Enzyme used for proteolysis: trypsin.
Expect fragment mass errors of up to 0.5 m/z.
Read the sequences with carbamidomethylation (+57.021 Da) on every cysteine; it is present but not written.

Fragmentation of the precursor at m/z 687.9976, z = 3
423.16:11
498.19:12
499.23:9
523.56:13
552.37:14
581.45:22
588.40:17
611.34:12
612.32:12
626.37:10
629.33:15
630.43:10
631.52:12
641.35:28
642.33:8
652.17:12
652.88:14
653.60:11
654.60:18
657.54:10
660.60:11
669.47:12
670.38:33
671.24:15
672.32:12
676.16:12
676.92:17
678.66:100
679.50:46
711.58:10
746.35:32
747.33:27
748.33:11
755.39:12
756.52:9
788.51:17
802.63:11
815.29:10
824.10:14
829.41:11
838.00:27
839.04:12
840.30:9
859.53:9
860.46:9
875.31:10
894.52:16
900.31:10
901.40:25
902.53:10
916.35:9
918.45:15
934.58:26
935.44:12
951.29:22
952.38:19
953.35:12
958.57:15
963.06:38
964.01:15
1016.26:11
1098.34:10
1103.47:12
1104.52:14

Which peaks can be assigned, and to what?
- 641.35: y6
- 755.39: y7 +N
- 918.45: y8 +Y
- 581.45: y10^2 +DK
- 934.58: y16^2
- 963.06: y17^2 +G
- 626.37: b6
- 1016.26: b9 +CDD
- 711.58: b12^2 +KYN
- 788.51: b14^2 +PG
- 838.00: b15^2 +V
- 894.52: b16^2 +L
- 958.57: b17^2 +Q
- 901.40: b8 or y8-17
- 642.33: y6 M+1

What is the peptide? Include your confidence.
HGGFLNCDDKYNPGVLQK
Posterior probability: 0.99